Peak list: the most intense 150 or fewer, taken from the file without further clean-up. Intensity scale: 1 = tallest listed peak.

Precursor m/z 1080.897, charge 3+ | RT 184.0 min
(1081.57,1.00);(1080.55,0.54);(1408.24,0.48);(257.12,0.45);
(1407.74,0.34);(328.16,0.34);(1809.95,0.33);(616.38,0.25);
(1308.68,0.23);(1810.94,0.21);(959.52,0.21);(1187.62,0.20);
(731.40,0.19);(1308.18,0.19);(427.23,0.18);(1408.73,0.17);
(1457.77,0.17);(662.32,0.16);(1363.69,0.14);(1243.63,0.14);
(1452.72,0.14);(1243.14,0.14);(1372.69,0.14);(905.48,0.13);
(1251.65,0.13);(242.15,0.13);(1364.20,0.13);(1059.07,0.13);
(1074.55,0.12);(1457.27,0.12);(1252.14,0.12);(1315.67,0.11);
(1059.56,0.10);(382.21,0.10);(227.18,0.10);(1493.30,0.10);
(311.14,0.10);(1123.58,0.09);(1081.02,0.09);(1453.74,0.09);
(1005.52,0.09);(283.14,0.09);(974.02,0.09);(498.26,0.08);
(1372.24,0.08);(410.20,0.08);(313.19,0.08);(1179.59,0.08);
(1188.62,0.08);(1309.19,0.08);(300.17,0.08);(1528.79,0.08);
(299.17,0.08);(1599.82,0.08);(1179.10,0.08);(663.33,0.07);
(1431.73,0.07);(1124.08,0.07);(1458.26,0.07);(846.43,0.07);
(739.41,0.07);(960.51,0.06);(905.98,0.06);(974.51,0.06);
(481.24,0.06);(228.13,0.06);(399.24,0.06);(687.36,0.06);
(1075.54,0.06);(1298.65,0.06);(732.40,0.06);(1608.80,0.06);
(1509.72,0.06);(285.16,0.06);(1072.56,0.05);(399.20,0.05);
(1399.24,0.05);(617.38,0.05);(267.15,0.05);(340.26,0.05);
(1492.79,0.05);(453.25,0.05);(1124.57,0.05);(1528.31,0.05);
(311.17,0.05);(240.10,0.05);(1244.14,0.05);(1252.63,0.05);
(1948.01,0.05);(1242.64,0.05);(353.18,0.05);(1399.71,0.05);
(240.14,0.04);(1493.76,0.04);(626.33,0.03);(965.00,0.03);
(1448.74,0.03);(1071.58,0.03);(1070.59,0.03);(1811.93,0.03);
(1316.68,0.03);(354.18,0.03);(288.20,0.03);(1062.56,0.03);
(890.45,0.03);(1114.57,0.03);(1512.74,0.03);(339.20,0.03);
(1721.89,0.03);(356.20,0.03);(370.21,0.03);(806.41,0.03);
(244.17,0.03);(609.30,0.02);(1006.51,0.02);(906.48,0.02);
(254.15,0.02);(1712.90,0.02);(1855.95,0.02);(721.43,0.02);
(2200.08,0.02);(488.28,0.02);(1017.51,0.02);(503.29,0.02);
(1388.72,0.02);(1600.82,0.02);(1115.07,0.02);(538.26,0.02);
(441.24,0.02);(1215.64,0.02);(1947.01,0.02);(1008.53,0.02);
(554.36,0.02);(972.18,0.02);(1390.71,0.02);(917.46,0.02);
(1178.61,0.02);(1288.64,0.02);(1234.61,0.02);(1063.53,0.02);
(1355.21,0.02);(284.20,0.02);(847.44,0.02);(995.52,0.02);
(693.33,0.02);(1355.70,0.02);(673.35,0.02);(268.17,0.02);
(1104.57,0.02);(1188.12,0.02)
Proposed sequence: GQAAVAQLQQEGLHPLFHQLDIDDLQSIR
Confidence in the match: near certain, 99%
Modifications: none | Monoisotopic mass: 3239.6687 Da | Share of listed intensity explained: 64% | Protein's organism: Taeniopygia guttata
Fragment assignments:
mz,ion
240.10,b3-NH3
242.15,internal QL
257.12,b3
288.20,y2
299.17,internal VAQ
300.17,a4
311.14,b4-NH3
313.19,internal AQL
328.16,b4
370.21,internal QLQ
410.20,b5-NH3
427.23,b5
441.24,internal AQLQ
481.24,b6-NH3
498.26,b6
503.29,y4
609.30,b7-NH3
616.38,y5
617.38,y5 13C
626.33,b7
731.40,y6
732.40,y6 13C
739.41,b8
846.43,y7
847.44,y7 13C
905.48,y15++
905.98,y15++ 13C
906.48,y15++ 13C2
959.52,y8
960.51,y8 13C
965.00,y16-H2O++
974.02,y16++
974.51,y16++ 13C
995.52,b10
1059.07,y18++
1059.56,y18++ 13C
1074.55,y9
1114.57,y19-H2O++
1115.07,y19-H2O++ 13C
1123.58,y19++
1124.08,y19++ 13C
1124.57,b11
1178.61,y20-H2O++
1179.10,y20-NH3++
1187.62,y10
1188.62,y10 13C
1242.64,y21-H2O++
1243.14,y21-NH3++
1243.63,y21-NH3++ 13C
1251.65,y21++
1252.14,y21++ 13C
1252.63,y21++ 13C2
1298.65,y11-NH3
1308.18,y22++
1308.68,y22++ 13C
1309.19,y22++ 13C2
1315.67,y11
1316.68,y11 13C
1363.69,y23-NH3++
1364.20,y23-NH3++ 13C
1399.24,y24-NH3++
1407.74,y24++
1408.24,y24++ 13C
1408.73,y24++ 13C2
1431.73,b14
1448.74,y25-NH3++
1452.72,y12
1457.27,y25++
1457.77,y25++ 13C
1458.26,y25++ 13C2
1492.79,y26++
1493.30,y26++ 13C
1528.31,y27++
1528.79,b15
1599.82,y13
1600.82,y13 13C
1712.90,y14
1809.95,y15
1947.01,y16
1948.01,y16 13C

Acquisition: The sample was sourced from Taeniopygia guttata. The sample: run type: fraction series; extract: RIPA buffer protein extract, SDS-PAGE in-gel tryptic digest. Proteolysis: trypsin. Instrument: Q Exactive, HCD.